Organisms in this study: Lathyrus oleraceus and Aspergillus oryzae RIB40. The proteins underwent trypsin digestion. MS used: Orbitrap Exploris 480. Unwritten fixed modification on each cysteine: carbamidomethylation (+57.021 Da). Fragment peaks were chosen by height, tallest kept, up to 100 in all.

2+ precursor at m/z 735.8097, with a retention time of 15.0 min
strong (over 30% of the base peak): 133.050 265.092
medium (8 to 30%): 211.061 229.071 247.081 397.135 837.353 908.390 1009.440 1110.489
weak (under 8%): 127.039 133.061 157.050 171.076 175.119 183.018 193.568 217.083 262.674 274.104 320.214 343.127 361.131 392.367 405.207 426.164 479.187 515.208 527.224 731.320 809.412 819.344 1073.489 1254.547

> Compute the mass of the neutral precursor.
The expression (m/z − 1.00728) × 2 evaluates to 1469.605 Da.

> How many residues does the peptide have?
It has 14 residues.

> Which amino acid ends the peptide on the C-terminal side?
R, arginine.

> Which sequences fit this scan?
TDGSTTATCNTADR (confident, 99%)

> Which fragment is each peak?
175.119 (y1), 837.353 (y7), 908.390 (y8), 1009.440 (y9), 1110.489 (y10), 1254.547 (y12), 217.083 (b2), 274.104 (b3), 819.344 (y7-H2O), 343.127 (b4-H2O)

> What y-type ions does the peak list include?
y1, y7, y8, y9, y10 and y12.

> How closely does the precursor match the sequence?
Theory gives m/z 735.8099; the error is then -0.3 ppm.

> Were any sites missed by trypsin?
Missed sites: 0.